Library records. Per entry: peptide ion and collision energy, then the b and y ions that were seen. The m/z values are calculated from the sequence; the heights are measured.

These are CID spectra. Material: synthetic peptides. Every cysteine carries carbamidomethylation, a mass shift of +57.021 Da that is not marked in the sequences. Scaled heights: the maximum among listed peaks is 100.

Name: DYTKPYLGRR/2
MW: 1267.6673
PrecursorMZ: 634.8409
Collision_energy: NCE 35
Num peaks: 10
380.145 1 b(3)
381.224 2 y(6)(2+)
445.272 3 y(7)(2+)
495.796 3 y(8)(2+)
501.326 1 y(4)
547.785 1 b(9)(2+)
577.327 100 y(9)(2+)
605.293 5 b(5)
761.442 9 y(6)
1094.563 5 b(9)

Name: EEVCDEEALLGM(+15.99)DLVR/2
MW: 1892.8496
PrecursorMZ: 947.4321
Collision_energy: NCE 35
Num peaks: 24
387.271 3 y(3)
502.298 7 y(4)
633.218 2 b(5)
649.334 8 y(5)
706.355 100 y(6)
762.261 3 b(6)
768.855 2 y(13)(2+)
818.389 5 y(14)(2+)
819.439 49 y(7)
891.304 6 b(7)
932.523 22 y(8)
962.341 4 b(8)
1003.560 17 y(9)
1075.425 22 b(9)
1132.603 10 y(10)
1188.509 33 b(10)
1245.530 4 b(11)
1261.646 6 y(11)
1376.673 6 y(12)
1392.566 4 b(12)
1507.593 1 b(13)
1536.703 5 y(13)
1620.677 2 b(14)
1719.745 7 b(15)

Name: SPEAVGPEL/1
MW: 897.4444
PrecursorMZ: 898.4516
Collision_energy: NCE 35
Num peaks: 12
314.135 7 b(3)
358.197 23 y(3)
385.172 25 b(4)
415.219 34 y(4)
484.240 100 b(5)
514.287 57 y(5)
541.262 57 b(6)
585.324 29 y(6)
638.314 3 b(7)
714.367 9 y(7)
767.357 54 b(8)
811.420 3 y(8)